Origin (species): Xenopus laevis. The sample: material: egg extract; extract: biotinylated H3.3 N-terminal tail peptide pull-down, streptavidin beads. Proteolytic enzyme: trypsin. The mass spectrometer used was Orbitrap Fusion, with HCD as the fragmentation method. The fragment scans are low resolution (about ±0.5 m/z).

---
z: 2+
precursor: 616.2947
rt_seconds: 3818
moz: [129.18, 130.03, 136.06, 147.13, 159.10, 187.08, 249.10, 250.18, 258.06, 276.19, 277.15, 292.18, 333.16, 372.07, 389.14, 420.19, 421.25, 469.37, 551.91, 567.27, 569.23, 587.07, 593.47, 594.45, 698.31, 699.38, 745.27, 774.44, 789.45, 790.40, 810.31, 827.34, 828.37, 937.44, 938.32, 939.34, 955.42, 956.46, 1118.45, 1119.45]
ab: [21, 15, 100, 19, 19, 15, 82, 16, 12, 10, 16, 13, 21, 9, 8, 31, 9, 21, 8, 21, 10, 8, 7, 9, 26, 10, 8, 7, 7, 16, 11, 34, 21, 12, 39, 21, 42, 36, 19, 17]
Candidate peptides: {"LYQEMFSWK": 0.99}
PTMs: none
Calculated monoisotopic mass: 1230.5743 Da
Precursor mass error: +0.4 ppm
Backbone bonds with an ion: 8 of 8
Neutral mass: 1230.575 Da
Stretches of unproven order: none
Annotation: 136.06 is imm Y; 249.10 is a2; 955.42 is y7; 827.34 is y6; 420.19 is y3; 698.31 is y5; 828.37 is y6 M+1; 469.37 is y7-H2O^2; 129.18 is y1-H2O; 567.27 is y4; 333.16 is y2; 159.10 is imm W; 147.13 is y1; 1118.45 is y8; 1119.45 is y8 M+1; 277.15 is b2; 937.44 is y7-H2O; 810.31 is y6-NH3; 699.38 is y5 M+1; 421.25 is y3 M+1